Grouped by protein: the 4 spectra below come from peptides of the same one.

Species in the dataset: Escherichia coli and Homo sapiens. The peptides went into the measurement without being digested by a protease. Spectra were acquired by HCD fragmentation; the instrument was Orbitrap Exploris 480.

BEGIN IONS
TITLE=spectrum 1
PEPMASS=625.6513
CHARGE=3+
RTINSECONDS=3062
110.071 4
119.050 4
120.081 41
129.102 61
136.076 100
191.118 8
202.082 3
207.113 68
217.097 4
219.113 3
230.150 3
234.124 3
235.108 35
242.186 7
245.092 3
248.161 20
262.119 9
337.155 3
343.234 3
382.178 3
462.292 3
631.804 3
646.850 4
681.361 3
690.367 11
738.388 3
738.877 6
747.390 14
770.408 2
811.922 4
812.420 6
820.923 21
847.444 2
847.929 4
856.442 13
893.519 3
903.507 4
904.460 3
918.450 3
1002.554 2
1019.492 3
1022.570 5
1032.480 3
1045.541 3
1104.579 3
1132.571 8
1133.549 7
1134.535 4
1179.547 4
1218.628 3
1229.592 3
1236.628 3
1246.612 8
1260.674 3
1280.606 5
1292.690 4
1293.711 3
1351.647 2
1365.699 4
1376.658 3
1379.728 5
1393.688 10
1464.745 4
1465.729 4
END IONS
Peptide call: YAFNSGNVERFQTLKT
How sure: near certain
Could also be: none
Annotation:
| m/z | ion |
|---|---|
| 120.08 | imm. F |
| 136.08 | imm. Y |
| 191.12 | int. AF-CO |
| 202.08 | int. NS |
| 207.11 | a2 |
| 217.10 | b2-H2O |
| 219.11 | int. AF |
| 230.15 | y2-H2O |
| 234.12 | int. FN-CO |
| 235.11 | b2 |
| 242.19 | int. LK |
| 248.16 | y2 |
| 262.12 | int. FN |
| 343.23 | y3-H2O |
| 382.18 | b3 |
| 462.29 | y4 |
| 646.85 | y11(2+) |
| 681.36 | y12-H2O(2+) |
| 690.37 | y12(2+) |
| 738.39 | y13-H2O(2+) |
| 738.88 | y13-NH3(2+) |
| 747.39 | y13(2+) |
| 811.92 | y14-H2O(2+) |
| 812.42 | y14-H2O(2+) isotope |
| 820.92 | y14(2+) |
| 847.44 | y15-H2O(2+) |
| 847.93 | y15-NH3(2+) |
| 856.44 | y15(2+) |
| 893.52 | y7 |
| 1022.57 | y8 |
| 1292.69 | y11 |
| 1379.73 | y12 |

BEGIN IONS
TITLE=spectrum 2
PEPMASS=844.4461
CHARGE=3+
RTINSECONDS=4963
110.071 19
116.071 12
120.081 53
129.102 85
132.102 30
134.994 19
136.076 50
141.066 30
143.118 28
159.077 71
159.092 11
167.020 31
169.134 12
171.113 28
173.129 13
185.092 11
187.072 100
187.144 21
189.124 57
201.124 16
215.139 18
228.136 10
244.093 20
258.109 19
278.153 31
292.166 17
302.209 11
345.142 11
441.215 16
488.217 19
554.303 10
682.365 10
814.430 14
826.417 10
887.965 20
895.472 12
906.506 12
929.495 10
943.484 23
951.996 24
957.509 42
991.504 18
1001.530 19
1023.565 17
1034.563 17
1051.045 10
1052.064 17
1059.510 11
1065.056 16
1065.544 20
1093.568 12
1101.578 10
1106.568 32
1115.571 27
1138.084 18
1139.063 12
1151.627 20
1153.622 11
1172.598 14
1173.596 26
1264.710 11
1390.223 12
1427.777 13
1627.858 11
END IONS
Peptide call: LGCVDIKDLPVSEQQERAFTLGL
How sure: near certain
Could also be: none
Annotation:
| m/z | ion |
|---|---|
| 120.08 | imm. F |
| 132.10 | y1 |
| 143.12 | a2 |
| 171.11 | b2 |
| 189.12 | y2 |
| 302.21 | y3 |
| 345.14 | int. SEQ |
| 488.22 | b5 |
| 826.42 | b8-H2O |
| 906.51 | y8 |
| 957.51 | b9 |
| 991.50 | b18(2+) |
| 1034.56 | y9 |
| 1106.57 | b20-H2O(2+) |
| 1115.57 | b20(2+) |
| 1153.62 | b11 |
| 1172.60 | y21-NH3(2+) |

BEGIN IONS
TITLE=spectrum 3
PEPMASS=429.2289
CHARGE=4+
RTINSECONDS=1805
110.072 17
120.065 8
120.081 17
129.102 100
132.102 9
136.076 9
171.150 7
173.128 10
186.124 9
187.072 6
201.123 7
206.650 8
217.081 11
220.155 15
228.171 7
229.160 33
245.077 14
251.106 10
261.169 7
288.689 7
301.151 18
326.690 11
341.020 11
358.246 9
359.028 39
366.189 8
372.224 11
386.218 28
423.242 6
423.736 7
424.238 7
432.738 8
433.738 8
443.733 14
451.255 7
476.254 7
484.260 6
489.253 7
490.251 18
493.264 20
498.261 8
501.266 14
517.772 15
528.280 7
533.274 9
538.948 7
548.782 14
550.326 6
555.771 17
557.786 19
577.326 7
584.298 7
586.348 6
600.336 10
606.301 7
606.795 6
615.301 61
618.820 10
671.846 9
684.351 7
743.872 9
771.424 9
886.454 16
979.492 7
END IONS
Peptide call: VKGSIDEVDKRVHMT
How sure: near certain
Could also be: none
Annotation:
| m/z | ion |
|---|---|
| 110.07 | imm. H |
| 120.07 | y1 |
| 228.17 | b2 |
| 251.11 | y2 |
| 372.22 | b4 |
| 386.22 | y6(2+) |
| 443.73 | y7(2+) |
| 484.26 | y8-H2O(2+) |
| 493.26 | y8(2+) |
| 538.95 | y14(3+) |
| 548.78 | y9-H2O(2+) |
| 557.79 | y9(2+) |
| 600.34 | b6 |
| 606.30 | y10-H2O(2+) |
| 606.80 | y10-NH3(2+) |
| 615.30 | y10(2+) |
| 671.85 | y11(2+) |
| 743.87 | y13(2+) |
| 771.42 | y6 |
| 886.45 | y7 |

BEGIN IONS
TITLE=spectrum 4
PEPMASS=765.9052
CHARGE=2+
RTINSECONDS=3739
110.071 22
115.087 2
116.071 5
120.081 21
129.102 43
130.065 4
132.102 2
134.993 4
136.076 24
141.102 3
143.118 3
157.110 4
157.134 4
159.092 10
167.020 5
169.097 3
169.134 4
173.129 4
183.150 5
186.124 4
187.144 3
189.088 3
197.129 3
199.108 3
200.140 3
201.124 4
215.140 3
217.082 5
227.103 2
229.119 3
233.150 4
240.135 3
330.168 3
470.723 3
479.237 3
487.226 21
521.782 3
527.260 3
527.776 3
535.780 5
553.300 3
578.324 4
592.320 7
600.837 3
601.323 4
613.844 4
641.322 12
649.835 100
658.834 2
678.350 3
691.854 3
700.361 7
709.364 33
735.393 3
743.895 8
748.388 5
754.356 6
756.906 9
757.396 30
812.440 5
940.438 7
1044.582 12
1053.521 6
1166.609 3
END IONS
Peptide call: RNTDRQWLIDTL
How sure: near certain
Could also be: none
Annotation:
| m/z | ion |
|---|---|
| 132.10 | y1 |
| 159.09 | imm. W |
| 189.09 | int. TD-CO |
| 201.12 | int. ID-CO |
| 215.14 | y2-H2O |
| 217.08 | int. TD |
| 229.12 | int. ID |
| 233.15 | y2 |
| 330.17 | y3-H2O |
| 470.72 | b7-NH3(2+) |
| 479.24 | b7(2+) |
| 487.23 | b4 |
| 527.26 | b8-NH3(2+) |
| 535.78 | b8(2+) |
| 592.32 | b9(2+) |
| 641.32 | b10-NH3(2+) |
| 649.84 | b10(2+) |
| 700.36 | b11(2+) |
| 754.36 | b6-NH3 |
| 756.91 | parent-H2O(2+) |
| 757.40 | parent-NH3(2+) |
| 940.44 | b7-NH3 |
| 1044.58 | y8 |
| 1053.52 | b8-NH3 |
| 1166.61 | b9-NH3 |

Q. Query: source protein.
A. 26S proteasome non-ATPase regulatory subunit 13 (PSMD13, Q9UNM6, Homo sapiens).

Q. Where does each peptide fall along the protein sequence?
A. LGCVDIKDLPVSEQQERAFTLGL (180-202), RNTDRQWLIDTL (226-237), YAFNSGNVERFQTLKT (238-253), VKGSIDEVDKRVHMT (320-334).

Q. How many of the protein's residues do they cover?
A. A total of 66 of 376 residues (18%).